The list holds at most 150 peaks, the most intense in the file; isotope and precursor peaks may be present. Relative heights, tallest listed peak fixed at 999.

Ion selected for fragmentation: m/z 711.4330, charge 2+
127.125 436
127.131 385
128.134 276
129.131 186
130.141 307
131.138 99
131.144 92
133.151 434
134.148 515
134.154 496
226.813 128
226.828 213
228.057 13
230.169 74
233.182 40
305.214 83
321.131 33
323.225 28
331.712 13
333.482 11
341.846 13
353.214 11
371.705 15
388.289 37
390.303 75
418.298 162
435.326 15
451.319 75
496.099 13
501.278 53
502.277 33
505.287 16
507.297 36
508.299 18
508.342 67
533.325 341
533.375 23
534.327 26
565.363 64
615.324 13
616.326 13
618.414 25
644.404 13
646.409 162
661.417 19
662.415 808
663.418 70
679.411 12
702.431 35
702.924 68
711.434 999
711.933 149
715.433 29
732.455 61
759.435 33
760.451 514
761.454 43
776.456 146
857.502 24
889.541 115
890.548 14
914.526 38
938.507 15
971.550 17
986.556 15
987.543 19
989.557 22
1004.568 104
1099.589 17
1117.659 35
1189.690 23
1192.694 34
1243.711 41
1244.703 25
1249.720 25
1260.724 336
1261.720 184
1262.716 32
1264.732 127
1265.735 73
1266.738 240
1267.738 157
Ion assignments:
ion	m/z
reporter	127.125
reporter	127.131
reporter	128.134
reporter	129.131
reporter	130.141
reporter	131.138
reporter	131.144
reporter	133.151
reporter	134.148
reporter	134.154
tag ion	305.214
y4++	331.712
a1	390.303
b1	418.298
y1	451.319
y2	508.342
b2	533.325
b2 13C	534.327
y3	565.363
a3	618.414
y4-H2O	644.404
b3	646.409
y4	662.415
y4 13C	663.418
parent-H2O++	702.431
parent-NH3++	702.924
parent++	711.434
parent++ 13C	711.933
a4	732.455
y5-NH3	759.435
b4	760.451
b4 13C	761.454
y5	776.456
b5	857.502
y6	889.541
y6 13C	890.548
b6	914.526
b7	971.550
y7-H2O	986.556
y7-NH3	987.543
y7	1004.568
Top candidate: (+304.21)-LDLNPGGK(+304.21)
P(correct): 0.99
Could also be: nothing close
PTMs: a TMTpro tag on the N-terminus and a TMTpro tag on K8 | Formula: C51[13C]14H110N12[15N]4O18 | Calculated mass: 1420.8535 Da | Precursor error: -1.4 ppm | Backbone bonds with an ion: 7 of 7 | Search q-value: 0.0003

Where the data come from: Protease for the digest: trypsin. For these measurements the instrument was Orbitrap Fusion Lumos.